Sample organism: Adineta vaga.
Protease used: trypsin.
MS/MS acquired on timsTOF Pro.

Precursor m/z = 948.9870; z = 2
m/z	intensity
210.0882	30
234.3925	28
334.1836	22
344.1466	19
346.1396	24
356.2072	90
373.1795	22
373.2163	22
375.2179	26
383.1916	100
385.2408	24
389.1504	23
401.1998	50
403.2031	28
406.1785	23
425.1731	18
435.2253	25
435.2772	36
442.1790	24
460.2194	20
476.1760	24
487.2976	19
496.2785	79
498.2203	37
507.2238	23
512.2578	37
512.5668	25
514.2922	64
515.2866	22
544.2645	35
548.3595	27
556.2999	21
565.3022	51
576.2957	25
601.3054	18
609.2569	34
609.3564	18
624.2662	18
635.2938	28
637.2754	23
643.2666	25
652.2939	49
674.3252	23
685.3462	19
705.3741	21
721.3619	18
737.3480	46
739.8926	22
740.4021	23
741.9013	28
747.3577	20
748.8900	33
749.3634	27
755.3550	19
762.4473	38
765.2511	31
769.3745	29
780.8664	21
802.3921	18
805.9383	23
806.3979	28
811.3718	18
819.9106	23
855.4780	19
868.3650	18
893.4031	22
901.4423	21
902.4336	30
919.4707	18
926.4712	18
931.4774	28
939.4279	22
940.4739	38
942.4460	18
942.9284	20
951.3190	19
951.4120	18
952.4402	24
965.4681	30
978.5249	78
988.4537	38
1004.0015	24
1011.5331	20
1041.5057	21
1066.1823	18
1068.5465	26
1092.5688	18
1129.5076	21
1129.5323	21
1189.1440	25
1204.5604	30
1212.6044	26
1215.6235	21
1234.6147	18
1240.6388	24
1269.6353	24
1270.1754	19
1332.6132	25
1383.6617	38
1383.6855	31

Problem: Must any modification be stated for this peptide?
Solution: No, none.

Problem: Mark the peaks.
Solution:
383.1916	b4-H2O
496.2785	b5-H2O
978.5249	y8
514.2922	b5
401.1998	b4
940.4739	parent-NH3^2
762.4473	y6
988.4537	b10-H2O
435.2772	y3
748.8900	y13^2
1383.6855	y12
902.4336	b9-NH3
548.3595	y4
1212.6044	y10
1332.6132	b13-NH3
1269.6353	y11
385.2408	internal TGII
739.8926	y13-H2O^2
901.4423	b9-H2O
344.1466	internal EDV
755.3550	b8-NH3
685.3462	b7

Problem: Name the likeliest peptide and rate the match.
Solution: ETGIINGSFSEDVLFLR - almost certain